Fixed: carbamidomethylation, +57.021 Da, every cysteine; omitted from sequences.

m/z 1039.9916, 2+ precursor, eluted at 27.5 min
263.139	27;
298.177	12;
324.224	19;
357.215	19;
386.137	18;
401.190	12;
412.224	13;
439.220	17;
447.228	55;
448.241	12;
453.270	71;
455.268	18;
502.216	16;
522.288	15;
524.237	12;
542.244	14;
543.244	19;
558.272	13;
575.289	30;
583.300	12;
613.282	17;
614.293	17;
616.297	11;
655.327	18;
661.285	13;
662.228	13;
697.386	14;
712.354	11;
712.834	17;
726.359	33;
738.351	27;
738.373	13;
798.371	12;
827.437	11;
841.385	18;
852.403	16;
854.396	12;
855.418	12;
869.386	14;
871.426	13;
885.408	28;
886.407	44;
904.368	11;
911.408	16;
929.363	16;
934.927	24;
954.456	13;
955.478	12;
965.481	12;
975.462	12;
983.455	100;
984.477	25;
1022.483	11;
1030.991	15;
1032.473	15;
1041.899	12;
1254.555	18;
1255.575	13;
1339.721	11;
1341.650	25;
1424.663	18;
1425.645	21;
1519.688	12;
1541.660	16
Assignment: LPLESDAVECLNYQHYK
How sure: firm, 99%
Monoisotopic mass: 2077.9779 Da | Matched intensity: 48% | Backbone bonds with an ion: 13 of 16 | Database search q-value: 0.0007 | Protein: Heterogeneous nuclear ribonucleoprotein K (Hnrnpk, P61979) | Protein positions: 123-139 | Taxon: Mus musculus | Neutral mass: 2077.969 Da | Residues the ladder does not order: S5-D6, E9-C10, Y16-K17
Peak identities: 447.228 y3, 575.289 y4, 738.351 y5, 852.403 y6, 965.481 y7, 1254.555 y9, 1424.663 y11, 712.834 y11++, 934.927 y15++, 983.455 y16++, 324.224 b3, 453.270 b4, 655.327 b6, 726.359 b7, 1341.650 b12, 885.408 b15++, 558.272 y4-NH3, 869.386 y14-H2O++, 522.288 b5-H2O, 1030.991 p-H2O++, 542.244 internal PLESD, 613.282 internal PLESDA

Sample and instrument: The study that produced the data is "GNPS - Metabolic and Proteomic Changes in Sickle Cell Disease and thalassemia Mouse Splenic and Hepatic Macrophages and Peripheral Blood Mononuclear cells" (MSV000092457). Species of origin: Mus musculus. Macrophages isolated from spleen and liver, plus peripheral blood mononuclear cells, from mice; metabolomic and proteomic LC-MS on a timsTOF Pro 2. Proteolysis: trypsin. Recorded on timsTOF Pro 2.